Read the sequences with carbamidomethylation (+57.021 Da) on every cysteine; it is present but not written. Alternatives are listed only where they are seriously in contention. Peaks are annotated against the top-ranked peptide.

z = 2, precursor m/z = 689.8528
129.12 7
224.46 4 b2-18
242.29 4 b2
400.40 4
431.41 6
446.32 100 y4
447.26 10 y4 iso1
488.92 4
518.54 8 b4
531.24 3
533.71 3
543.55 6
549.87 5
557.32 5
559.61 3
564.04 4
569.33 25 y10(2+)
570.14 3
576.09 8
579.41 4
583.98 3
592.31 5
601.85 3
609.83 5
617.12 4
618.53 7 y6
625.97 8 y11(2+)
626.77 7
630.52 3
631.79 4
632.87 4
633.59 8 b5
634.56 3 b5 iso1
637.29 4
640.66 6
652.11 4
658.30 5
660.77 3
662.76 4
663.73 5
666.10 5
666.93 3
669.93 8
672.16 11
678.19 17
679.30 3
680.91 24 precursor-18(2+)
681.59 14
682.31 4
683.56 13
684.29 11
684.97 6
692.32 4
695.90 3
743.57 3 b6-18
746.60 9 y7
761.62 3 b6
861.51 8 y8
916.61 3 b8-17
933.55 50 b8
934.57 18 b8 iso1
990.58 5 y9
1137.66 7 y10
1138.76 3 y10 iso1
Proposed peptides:
#1 KIFEDKGDPSSR, probability 99%
Modifications: none
Theoretical neutral mass: 1377.6888 Da
Bonds covered: 7 of 11
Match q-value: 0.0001
From protein: Magnesium transport protein CorA (BK022_09005, A0A1S1P6U6)
Neutral mass: 1377.691 Da
Order not shown by the fragments: G7-D8, P9-R12

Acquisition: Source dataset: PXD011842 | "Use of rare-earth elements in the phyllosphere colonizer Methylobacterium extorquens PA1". The sample originates from Methylorubrum extorquens PA1. Sample details: strain: PA1; material: bacterial cells. The protease here was trypsin. Fragmentation by HCD; spectra measured on Orbitrap Fusion. Fragment masses are of low resolution, good to about 0.5 m/z.